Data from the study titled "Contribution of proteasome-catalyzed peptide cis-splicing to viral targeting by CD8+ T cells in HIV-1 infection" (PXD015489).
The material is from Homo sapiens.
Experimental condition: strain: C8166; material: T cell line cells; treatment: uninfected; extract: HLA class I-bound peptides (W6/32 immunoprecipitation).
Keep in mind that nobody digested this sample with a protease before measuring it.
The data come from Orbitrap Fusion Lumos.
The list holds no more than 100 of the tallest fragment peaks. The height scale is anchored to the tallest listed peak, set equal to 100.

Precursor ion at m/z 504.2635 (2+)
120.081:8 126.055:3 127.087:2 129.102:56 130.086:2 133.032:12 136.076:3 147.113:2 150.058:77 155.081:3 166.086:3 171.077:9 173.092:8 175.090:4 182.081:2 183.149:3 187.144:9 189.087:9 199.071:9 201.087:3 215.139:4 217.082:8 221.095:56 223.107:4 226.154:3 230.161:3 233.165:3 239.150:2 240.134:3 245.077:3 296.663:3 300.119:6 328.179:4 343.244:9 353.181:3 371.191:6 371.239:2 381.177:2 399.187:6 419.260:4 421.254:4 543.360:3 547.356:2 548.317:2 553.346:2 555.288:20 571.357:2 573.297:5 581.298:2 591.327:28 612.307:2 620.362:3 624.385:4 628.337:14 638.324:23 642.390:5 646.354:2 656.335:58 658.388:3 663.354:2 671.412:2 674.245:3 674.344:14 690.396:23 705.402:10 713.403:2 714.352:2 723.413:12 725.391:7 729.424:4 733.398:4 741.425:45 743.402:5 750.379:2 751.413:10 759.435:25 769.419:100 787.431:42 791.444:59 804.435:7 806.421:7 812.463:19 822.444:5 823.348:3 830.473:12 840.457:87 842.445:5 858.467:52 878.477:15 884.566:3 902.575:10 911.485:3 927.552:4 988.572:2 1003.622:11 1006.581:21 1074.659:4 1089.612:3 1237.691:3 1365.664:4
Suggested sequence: ESTVRTIAM (99%)
Cleavages seen: 8 of 8
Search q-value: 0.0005
Protein match: ATP synthase F(1) complex subunit beta, mitochondrial (ATP5F1B, P06576)
Position in protein: 105-113
Observed mass: 1006.512 Da
Order not shown by the fragments: none
Annotated peaks: 769.419 b7-18; 840.457 b8-18; 150.058 y1; 791.444 y7; 656.335 b6-18; 221.095 y2; 858.467 b8; 787.431 b7; 591.327 y5; 759.435 a7; 690.396 y6; 555.288 b5-18; 878.477 y8; 674.344 b6; 830.473 a8; 189.087 a2; 187.144 internal-TI-28; 199.071 b2-18; 217.082 b2; 300.119 b3-18; 399.187 b4-18; 573.297 b5; 215.139 internal-TI; 371.239 internal-RTI; 646.354 a6